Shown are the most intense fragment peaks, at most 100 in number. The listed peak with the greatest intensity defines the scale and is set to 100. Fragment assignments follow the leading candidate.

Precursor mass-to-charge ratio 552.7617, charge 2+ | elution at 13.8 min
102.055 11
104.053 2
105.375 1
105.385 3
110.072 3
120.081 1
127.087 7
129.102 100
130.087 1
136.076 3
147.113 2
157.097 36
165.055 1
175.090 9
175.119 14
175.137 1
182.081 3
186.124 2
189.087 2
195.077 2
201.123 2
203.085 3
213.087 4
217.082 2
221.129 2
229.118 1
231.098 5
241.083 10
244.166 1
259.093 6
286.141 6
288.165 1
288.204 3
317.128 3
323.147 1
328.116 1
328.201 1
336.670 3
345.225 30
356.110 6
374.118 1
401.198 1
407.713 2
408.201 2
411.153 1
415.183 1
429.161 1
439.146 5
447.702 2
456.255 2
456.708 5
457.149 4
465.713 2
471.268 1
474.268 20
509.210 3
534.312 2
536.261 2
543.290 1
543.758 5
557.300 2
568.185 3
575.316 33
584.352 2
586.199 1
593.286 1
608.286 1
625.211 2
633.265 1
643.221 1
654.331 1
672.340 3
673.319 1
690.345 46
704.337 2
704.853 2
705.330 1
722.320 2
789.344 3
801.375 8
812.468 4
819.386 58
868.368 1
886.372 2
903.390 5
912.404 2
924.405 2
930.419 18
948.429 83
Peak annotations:
| m/z | ion |
|---|---|
| 102.055 | imm E |
| 129.102 | a2 |
| 157.097 | b2 |
| 175.119 | y1 |
| 189.087 | internal-DT-CO |
| 201.123 | internal-VE-CO |
| 213.087 | internal-TE-H2O |
| 217.082 | internal-DT |
| 229.118 | internal-VE |
| 231.098 | internal-TE |
| 241.083 | internal-EE-H2O |
| 259.093 | internal-EE |
| 286.141 | b3 |
| 288.165 | y5^2 |
| 288.204 | y2 |
| 328.201 | y3-NH3 |
| 336.670 | y6-H2O^2 |
| 345.225 | y3 |
| 356.110 | internal-EED-H2O |
| 374.118 | internal-EED |
| 415.183 | b4 |
| 456.255 | y4-H2O |
| 465.713 | y8-H2O^2 |
| 474.268 | y4 |
| 543.758 | parent-H2O^2 |
| 557.300 | y5-H2O |
| 575.316 | y5 |
| 673.319 | y6-NH3 |
| 690.345 | y6 |
| 801.375 | y7-H2O |
| 819.386 | y7 |
| 912.404 | b9-H2O |
| 948.429 | y8 |
Possible identities:
1) GVEEDTEGIR, firm, 99%
PTMs: none
Molecular formula: C44H73N13O20
Calculated mass: 1103.5095 Da
Backbone bonds with an ion: 8 of 9
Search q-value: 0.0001
Source protein: Related to iron-sulfur flavoprotein of Methanosarcina thermophila (MMP1166, Q6LY27)
Location: 170-179
Organism: Methanococcus maripaludis
Measured neutral mass: 1103.509 Da
Order taken from the database: G1-V2

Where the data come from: The study's record names Nitratidesulfovibrio vulgaris str. Hildenborough and Methanococcus maripaludis S2. The sample: treatment: monoculture; material: whole cells; medium: CCMA medium, anaerobic, 37 °C; time: stationary phase. Peptides were produced with trypsin as the protease. Instrument used: Orbitrap Exploris 480. Fragmentation used: HCD.